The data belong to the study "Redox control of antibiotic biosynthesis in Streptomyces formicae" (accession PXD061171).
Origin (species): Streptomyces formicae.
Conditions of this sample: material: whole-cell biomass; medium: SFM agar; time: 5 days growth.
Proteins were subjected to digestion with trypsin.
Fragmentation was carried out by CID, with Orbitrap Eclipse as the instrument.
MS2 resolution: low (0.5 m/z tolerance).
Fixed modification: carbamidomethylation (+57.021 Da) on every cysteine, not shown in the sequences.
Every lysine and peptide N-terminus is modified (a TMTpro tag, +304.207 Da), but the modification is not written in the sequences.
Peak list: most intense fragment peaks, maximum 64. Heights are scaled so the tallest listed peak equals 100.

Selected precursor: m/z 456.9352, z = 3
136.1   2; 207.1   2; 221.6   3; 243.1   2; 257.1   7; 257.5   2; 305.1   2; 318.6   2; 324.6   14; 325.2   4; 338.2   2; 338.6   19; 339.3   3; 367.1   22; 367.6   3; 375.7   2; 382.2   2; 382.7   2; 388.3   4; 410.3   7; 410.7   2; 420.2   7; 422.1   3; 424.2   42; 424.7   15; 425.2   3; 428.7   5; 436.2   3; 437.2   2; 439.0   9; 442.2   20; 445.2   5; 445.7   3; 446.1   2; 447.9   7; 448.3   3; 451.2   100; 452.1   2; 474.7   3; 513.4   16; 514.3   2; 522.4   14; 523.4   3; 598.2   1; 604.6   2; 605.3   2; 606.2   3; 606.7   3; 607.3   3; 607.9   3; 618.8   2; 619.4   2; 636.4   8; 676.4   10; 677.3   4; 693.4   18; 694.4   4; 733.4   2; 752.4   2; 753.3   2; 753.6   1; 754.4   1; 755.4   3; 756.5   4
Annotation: b(5)(2+) = 424.2; b(4)(2+) = 367.1; b(1) = 442.2; b(3)(2+) = 338.6; y(4) = 693.4; b(2) = 513.4; y(2) = 522.4; b(3) = 676.4; y(3) = 636.4; y(5)(2+) = 428.7; y(4)+i = 694.4; b(3)+i = 677.3; y(2)+i = 523.4; immonium Y = 136.1; b(2)+i = 514.3; b(4) = 733.4
Suggested sequence: HAYGNAK (confident, 99%)
Elemental formula: C49[13C]14H99N13[15N]4O16 | Precursor error: +2.3 ppm | Matched intensity: 41% | Cleavages seen: 5 of 6 | Source protein: Aminopeptidase N (KY5_7107c, A0A291QL00) | Neutral mass: 1367.784 Da | Stretches of unproven order: A6-K7